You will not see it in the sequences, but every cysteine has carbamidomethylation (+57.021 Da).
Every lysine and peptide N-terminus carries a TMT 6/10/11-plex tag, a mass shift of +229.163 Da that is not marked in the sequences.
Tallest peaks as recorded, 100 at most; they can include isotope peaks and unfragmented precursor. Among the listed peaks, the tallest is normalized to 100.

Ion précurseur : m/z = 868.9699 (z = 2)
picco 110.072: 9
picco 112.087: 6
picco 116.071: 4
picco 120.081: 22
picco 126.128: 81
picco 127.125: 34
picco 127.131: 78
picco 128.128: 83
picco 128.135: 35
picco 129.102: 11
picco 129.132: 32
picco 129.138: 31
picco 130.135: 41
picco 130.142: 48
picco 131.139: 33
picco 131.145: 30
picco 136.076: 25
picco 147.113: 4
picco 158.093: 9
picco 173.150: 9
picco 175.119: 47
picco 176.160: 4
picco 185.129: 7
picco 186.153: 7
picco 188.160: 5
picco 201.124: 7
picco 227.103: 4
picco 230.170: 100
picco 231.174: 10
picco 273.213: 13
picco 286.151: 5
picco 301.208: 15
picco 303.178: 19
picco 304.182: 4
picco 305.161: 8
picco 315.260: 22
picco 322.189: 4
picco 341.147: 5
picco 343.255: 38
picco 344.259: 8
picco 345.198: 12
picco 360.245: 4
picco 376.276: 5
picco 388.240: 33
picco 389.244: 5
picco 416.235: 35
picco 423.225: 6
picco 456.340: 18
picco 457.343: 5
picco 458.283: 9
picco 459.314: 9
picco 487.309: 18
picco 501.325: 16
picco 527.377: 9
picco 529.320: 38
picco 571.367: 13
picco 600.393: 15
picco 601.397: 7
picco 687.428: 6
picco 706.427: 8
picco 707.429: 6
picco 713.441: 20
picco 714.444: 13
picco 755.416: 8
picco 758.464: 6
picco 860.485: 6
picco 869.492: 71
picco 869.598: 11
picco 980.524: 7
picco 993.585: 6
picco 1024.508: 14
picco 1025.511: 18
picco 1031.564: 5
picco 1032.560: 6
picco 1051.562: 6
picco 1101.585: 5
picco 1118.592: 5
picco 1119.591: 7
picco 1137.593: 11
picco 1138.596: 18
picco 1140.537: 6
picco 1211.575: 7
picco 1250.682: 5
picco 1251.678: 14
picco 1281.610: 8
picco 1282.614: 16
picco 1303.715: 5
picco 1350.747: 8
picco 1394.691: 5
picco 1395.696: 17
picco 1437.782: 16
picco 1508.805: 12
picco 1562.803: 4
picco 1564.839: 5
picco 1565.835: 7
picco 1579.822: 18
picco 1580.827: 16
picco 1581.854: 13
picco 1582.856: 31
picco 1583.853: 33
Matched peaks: 230.170: whole tag | 128.128: tag reporter | 126.128: tag reporter | 127.131: tag reporter | 130.142: tag reporter | 175.119: y1 | 130.135: tag reporter | 343.255: b1 | 128.135: tag reporter | 127.125: tag reporter | 131.139: tag reporter | 129.132: tag reporter | 129.138: tag reporter | 131.145: tag reporter | 315.260: a1 | 120.081: imm F | 713.441: b5 | 303.178: y2 | 456.340: b2 | 1025.511: y9 iso1 | 1024.508: y9 | 714.444: b5 iso1 | 231.174: whole tag iso1 | 158.093: y1-NH3 | 527.377: b3 | 344.259: b1 iso1 | 1281.610: y12 | 112.087: imm R-NH3 | 457.343: b2 iso1 | 286.151: y2-NH3 | 1394.691: y13 | 304.182: y2 iso1
Putative peptide: LIAADISSSFAEQR
Estimated probability: 99%
Alternative assignments: none in contention
Chemical formula: C73[13C]4H126N19[15N]O25
Theoretical neutral mass: 1735.9308 Da
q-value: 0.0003
Taxon: Drosophila melanogaster

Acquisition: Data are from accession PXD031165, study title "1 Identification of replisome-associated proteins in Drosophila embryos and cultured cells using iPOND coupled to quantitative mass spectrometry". The biological source of the sample is Drosophila melanogaster. For digestion, trypsin was used. Ion dissociation was performed by HCD.